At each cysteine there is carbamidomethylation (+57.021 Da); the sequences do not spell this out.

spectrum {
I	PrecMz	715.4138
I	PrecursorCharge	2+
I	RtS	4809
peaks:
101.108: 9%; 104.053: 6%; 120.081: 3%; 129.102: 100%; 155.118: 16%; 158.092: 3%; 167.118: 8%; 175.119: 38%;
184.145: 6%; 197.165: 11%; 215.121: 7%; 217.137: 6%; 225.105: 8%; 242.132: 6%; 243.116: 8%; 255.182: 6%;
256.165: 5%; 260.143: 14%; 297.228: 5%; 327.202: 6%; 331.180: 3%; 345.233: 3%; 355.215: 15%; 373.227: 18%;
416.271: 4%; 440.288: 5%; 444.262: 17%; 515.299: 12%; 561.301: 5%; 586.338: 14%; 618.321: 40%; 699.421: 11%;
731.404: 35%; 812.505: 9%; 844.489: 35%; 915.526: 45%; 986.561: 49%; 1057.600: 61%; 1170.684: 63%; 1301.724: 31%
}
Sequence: KMIAAALLGALSDR 0.99
Mods: none
Elemental formula: C62H112N18O18S
Theoretical neutral mass: 1428.8123 Da
Mass error: +0.5 ppm
Explained intensity: 75%
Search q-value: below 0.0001
Measured neutral mass: 1428.813 Da
Order not shown by the fragments: A10-D13
Marked peaks: y1+ 175.12; y5+ 561.30; y6+ 618.32; y7+ 731.40; y8+ 844.49; y9+ 915.53; y10+ 986.56; y11+ 1057.60; y12+ 1170.68; y13+ 1301.72; b2+ 260.14; b3+ 373.23; b4+ 444.26; b5+ 515.30; b6+ 586.34; b7+ 699.42; b8+ 812.51; y1-NH3+ 158.09; b2-H2O+ 242.13; b2-NH3+ 243.12; b3-H2O+ 355.22; a1+ 101.11; a3+ 345.23; a4+ 416.27; int. IAA 256.17; int. IAAA 327.20; imm M 104.05

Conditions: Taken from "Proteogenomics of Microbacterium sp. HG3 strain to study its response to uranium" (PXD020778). Organism(s): Microbacterium sp. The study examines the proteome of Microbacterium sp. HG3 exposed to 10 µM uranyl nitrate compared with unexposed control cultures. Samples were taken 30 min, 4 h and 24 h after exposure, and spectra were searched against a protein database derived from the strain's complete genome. Conditions of this sample: strain: HG3. Digestion enzyme: trypsin. Recorded on Q Exactive HF.